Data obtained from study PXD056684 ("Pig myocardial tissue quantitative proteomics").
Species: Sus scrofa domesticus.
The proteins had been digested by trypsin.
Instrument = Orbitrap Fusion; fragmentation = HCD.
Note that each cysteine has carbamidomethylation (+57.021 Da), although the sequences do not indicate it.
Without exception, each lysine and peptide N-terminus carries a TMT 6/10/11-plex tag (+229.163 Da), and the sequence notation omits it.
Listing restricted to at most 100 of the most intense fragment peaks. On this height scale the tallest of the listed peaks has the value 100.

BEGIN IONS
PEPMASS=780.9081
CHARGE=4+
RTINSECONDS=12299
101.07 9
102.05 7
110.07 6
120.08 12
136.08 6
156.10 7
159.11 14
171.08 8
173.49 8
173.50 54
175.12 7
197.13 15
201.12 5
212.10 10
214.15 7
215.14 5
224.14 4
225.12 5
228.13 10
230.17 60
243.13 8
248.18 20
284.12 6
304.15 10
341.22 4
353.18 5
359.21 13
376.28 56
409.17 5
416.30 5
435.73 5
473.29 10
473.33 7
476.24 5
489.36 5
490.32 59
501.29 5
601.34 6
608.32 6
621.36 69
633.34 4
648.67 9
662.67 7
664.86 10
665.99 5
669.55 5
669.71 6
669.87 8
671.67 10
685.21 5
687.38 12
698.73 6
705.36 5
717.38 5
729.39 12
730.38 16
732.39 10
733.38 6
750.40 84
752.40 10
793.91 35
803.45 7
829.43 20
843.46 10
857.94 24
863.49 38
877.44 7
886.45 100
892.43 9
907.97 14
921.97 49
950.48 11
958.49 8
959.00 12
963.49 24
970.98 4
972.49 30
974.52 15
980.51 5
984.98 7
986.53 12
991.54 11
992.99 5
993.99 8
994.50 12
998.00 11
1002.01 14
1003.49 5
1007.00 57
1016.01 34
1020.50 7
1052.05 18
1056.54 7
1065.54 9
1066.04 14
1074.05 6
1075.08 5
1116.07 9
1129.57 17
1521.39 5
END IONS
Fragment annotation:
376.28	y1+
490.32	y2+
621.36	y3+
750.40	y4+
863.49	y5+
991.54	y6+
732.39	y12++
359.21	b1+
601.34	b3+
730.38	b4+
843.46	b5+
608.32	b8++
664.86	b9++
729.39	b10++
793.91	b11++
829.43	b12++
857.94	b13++
886.45	b14++
921.97	b15++
972.49	b16++
1016.01	b17++
1065.54	b18++
1129.57	b19++
473.29	y2-NH3+
733.38	y4-NH3+
974.52	y6-NH3+
877.44	b14-H2O++
963.49	b16-H2O++
1007.00	b17-H2O++
1056.54	b18-H2O++
201.12	int IS
215.14	int LE-CO
225.12	int LE-H2O
228.13	int VQ
243.13	int LE
341.22	int VQI
101.07	immonium Q
102.05	immonium E
230.17	tag ion
1066.04	b18++ isotope
Match: ELEEISERLEEAGGATSVQIEMNK - very high, 99%
Bond coverage: 20 of 23 | Neutral mass: 3119.603 Da | Residues whose order the peaks leave open: L2-E3, S6-R8